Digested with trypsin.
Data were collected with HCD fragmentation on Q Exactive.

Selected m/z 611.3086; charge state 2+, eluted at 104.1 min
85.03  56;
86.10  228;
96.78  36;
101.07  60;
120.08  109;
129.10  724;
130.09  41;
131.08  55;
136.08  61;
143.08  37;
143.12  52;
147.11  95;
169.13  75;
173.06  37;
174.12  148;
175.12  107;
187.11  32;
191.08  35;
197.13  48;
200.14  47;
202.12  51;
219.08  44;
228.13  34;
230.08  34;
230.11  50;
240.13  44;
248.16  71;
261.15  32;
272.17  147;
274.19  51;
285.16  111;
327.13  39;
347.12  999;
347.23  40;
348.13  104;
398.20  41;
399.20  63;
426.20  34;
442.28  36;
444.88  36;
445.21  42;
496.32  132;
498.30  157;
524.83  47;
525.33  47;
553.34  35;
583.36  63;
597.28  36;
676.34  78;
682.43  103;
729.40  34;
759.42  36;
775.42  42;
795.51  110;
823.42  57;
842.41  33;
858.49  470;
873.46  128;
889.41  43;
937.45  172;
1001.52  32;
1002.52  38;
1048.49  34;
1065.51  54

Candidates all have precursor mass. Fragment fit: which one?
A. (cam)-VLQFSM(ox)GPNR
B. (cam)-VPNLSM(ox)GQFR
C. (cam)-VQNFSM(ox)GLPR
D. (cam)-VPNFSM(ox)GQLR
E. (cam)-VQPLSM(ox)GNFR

C, that is, (cam)-VQNFSM(ox)GLPR. Matching the b and y ions to the spectrum gives 2 for A, 2 for B, 9 for C, 2 for D and 4 for E.

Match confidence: 0.90
Ion assignments:
L/I immonium	86.10
Q immonium	101.07
F immonium	120.08
a1	129.10
y1	175.12
y2	272.17
b2	285.16
b3	399.20
y4	442.28
y6	676.34
y7	823.42
y8-CH4SO	873.46
y8	937.45
y9-CH4SO	1001.52
y9-CH4SO isotope	1002.52
y9-NH3	1048.49
y9	1065.51